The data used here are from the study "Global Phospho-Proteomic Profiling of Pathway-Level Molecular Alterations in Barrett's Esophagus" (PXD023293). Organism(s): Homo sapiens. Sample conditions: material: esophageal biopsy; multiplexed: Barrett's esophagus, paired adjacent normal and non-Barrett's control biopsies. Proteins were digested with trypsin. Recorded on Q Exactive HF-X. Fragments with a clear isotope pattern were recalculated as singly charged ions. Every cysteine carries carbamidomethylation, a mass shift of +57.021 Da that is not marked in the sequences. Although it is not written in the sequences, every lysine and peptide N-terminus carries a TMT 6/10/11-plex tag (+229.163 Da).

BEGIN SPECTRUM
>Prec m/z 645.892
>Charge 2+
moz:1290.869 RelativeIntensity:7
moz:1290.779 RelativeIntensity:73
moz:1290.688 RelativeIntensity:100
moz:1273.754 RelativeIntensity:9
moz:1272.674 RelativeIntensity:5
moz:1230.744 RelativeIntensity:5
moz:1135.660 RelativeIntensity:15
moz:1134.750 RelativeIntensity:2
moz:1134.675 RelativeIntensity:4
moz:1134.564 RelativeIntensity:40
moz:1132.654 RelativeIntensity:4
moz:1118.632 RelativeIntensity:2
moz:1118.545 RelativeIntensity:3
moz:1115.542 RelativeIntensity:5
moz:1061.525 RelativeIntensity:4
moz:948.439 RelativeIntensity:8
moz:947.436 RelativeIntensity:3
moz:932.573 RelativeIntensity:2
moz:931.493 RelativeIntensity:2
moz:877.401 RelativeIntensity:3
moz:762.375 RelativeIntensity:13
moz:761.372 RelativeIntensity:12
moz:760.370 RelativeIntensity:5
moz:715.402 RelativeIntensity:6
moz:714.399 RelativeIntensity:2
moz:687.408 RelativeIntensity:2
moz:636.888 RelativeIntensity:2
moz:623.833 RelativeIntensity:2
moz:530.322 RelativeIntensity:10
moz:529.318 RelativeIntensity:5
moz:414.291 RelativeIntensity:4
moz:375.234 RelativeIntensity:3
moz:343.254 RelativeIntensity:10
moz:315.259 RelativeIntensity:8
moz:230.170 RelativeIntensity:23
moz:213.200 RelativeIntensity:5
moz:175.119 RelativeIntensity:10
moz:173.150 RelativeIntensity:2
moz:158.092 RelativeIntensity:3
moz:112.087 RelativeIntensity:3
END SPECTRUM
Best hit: EKAELSR
Certainty: favoured, 70%
Not ruled out: LSSRRSSIR - outside chance, 5%
More than one sequence is compatible with the scan.
Measured neutral mass: 1289.769 Da
Explained peaks (best match): 1290.779 [prec], 230.170 [cleaved tag], 175.119 [y1], 158.092 [y1-NH3], 112.087 [imm(R-NH3)], 375.234 [y3], 636.888 [prec-H2O 2+], 932.573 [y6]